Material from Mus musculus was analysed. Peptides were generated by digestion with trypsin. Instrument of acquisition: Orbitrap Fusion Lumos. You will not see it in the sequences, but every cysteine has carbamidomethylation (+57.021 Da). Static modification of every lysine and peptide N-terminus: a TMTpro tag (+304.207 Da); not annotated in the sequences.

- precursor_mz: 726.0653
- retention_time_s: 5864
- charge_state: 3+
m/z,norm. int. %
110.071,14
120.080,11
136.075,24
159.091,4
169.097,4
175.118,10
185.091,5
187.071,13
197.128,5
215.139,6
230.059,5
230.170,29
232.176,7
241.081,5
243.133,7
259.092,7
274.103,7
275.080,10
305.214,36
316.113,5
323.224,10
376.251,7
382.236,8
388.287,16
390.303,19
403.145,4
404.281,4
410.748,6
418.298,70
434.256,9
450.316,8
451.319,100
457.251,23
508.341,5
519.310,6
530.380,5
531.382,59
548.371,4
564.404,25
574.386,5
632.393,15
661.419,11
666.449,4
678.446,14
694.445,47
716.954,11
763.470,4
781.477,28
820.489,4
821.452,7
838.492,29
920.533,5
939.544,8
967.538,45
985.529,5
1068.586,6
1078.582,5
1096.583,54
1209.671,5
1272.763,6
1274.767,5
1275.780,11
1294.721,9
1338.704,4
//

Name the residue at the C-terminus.
K, that is, lysine.

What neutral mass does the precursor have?
Multiplying (m/z − 1.00728) by 3 gives a neutral mass of 2175.174 Da.

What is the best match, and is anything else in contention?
{"IIYSGEELECNLK": "99%"}

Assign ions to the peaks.
y1 (451.319); b1 (418.298); b2 (531.382); b7 (1096.583); b3 (694.445); b6 (967.538); cleaved tag (305.214); b5 (838.492); b4 (781.477); y2 (564.404); immonium Y (136.075); a1 (390.303); y3 (678.446); int. GE (187.071); y3-NH3 (661.419); int. CN (275.080); a6 (939.544); int. SGE (274.103); y4-NH3 (821.452); int. EL (243.133); int. EE (259.092); a7 (1068.586); int. EL-CO (215.139); b8 (1209.671); int. GEE (316.113); b7-H2O (1078.582); int. EE-H2O (241.081); b4-H2O (763.470); int. SGEE (403.145); a3 (666.449); b9 (1338.704); b5-H2O (820.489)

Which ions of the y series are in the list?
y1, y2 and y3.

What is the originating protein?
Fibronectin type III domain-containing protein 3B (Fndc3b, Q6NWW9), residues 334 to 346.

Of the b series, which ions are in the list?
b1, b2, b3, b4, b5, b6, b7, b8 and b9.

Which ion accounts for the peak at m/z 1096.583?
At m/z 1096.583 the ion is b7, which denotes the first 7 residues (IIYSGEE), charge 1+.